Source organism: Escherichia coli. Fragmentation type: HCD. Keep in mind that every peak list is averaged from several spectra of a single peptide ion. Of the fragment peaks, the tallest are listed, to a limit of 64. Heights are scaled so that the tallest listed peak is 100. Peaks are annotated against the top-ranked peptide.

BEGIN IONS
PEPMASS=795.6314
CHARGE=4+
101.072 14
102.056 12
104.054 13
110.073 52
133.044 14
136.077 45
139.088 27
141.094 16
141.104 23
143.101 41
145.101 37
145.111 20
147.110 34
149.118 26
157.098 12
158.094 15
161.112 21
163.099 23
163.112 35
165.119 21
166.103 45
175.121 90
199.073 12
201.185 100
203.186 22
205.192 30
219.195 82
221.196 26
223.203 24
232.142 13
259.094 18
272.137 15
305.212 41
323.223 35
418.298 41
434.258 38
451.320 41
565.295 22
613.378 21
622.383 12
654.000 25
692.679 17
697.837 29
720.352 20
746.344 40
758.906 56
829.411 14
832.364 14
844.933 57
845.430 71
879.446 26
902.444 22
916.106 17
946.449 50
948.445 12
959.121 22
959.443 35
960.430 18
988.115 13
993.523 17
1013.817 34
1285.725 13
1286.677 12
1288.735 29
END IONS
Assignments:
* 175.121 = y(1) +R
* 720.352 = y(7)
* 946.449 = y(9) +PE
* 758.906 = y(14)(2+)
* 844.933 = y(16)(2+) +GD
* 902.444 = y(17)(2+) +N(deam)
* 654.000 = y(18)(3+) +R
* 434.258 = b(1) +(itraq8)-E
* 565.295 = b(2) +M
* 829.411 = b(4) +YT
* 746.344 = b(9)(2+)
* 832.364 = b(11)(2+) +GD
* 916.106 = b(22)(3+)
* 158.094 = y(1)-NH3
* 102.056 = immonium E
* 104.054 = immonium M
* 133.044 = immonium C(cam)
* 136.077 = immonium Y
* 305.212 = tag ion
* 845.430 = y(16)(2+) isotope
ID: (itraq8)-EMYTFEDRN(deam)GDSLTLRPEGTAGC(cam)VR, 0.90
Modifications: an iTRAQ 8-plex tag on the N-terminus, deamidation on N9 and carbamidomethylation on C23
Formula: C126[13C]7H211N38[15N]O47S2
Calculated monoisotopic mass: 3178.4966 Da
Intensity explained: 36%
Cleavages seen: 11 of 24
Organism: Escherichia coli
Order not shown by the fragments: Y3-T4, F5-D7, G10-D11, S12-R16, P17-E18, G19-G22, C23-V24